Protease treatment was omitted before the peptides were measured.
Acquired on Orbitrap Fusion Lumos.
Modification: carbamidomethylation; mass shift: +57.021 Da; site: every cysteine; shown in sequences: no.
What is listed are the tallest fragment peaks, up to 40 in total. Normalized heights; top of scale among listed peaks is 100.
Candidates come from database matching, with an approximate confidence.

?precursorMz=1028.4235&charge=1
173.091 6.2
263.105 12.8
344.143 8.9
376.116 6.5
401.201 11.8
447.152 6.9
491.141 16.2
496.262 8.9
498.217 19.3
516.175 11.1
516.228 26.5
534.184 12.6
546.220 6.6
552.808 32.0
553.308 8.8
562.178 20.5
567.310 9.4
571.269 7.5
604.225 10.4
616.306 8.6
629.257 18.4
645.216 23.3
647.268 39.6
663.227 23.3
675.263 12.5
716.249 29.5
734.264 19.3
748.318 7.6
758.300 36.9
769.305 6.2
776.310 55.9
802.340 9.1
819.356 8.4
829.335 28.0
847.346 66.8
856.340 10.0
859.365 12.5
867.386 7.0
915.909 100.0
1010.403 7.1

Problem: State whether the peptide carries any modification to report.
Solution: No.

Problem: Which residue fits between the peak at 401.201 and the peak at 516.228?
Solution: Here the gap is 115.027, a match for aspartate (D) with its residue mass of 115.027.

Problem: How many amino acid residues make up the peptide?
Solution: Peptide length = 9 residues.

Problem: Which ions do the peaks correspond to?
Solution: {"y7+": 856.340, "b2+ +TA": 173.091, "b4+ +ID": 401.201, "b5+ +D": 516.228, "b6+ +M": 647.268, "b7+ +E": 776.310, "b8+ +A": 847.346, "b5-H2O+": 498.217, "b6-H2O+": 629.257, "b7-H2O+": 758.300, "b8-H2O+": 829.335, "a7+": 748.318, "a8+": 819.356, "precursor-H2O+": 1010.403, "int. IDD": 344.143, "int. DME": 376.116, "int. DMEA": 447.152, "int. DDME": 491.141}

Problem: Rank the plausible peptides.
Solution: TAIDDMEAY [firm, 99%]

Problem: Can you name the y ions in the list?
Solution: y7.

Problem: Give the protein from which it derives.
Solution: Deoxynucleoside triphosphate triphosphohydrolase SAMHD1 (SAMHD1, Q9Y3Z3, Homo sapiens), residues 411 to 419.

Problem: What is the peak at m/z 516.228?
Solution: Ion: b5+. m/z: 516.228. Corresponds to the first 5 residues (TAIDD), charge 1+.